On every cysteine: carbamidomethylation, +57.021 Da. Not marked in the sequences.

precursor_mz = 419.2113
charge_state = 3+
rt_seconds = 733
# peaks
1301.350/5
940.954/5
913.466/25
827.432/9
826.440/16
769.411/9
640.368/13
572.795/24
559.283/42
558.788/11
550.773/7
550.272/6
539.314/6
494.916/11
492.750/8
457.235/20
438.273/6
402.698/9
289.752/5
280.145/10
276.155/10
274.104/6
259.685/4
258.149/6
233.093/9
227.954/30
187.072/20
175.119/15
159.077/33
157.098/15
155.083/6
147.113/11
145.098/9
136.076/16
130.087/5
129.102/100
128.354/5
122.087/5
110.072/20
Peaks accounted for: 147.113: y1, 438.273: y3, 539.314: y4, 640.368: y5, 769.411: y6, 826.440: y7, 913.466: y8, 457.235: y8^2, 492.750: y9^2, 550.272: y10^2, 157.098: b2, 130.087: y1-NH3, 129.102: a2, 159.077: internal AS, 187.072: internal DA, 274.104: internal DAS, 136.076: Imm-Y, 550.773: y10^2 iso1
Candidate: GVDASGETTYKK
Confidence: 99%
Modifications: none; Chemical formula: C53H86N14O21; Calculated monoisotopic mass: 1254.6092 Da; Error: +2.3 ppm; Matched intensity: 56%; Bond coverage: 9 of 11; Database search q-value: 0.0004; Order not shown by the fragments: G1-V2, Y10-K11

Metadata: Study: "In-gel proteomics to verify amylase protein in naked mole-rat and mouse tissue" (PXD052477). Species in the dataset: Mus musculus and Heterocephalus glaber. The sample: extract: in-gel tryptic digest. The digestion used trypsin. Instrument and fragmentation method: Orbitrap Exploris 480, HCD.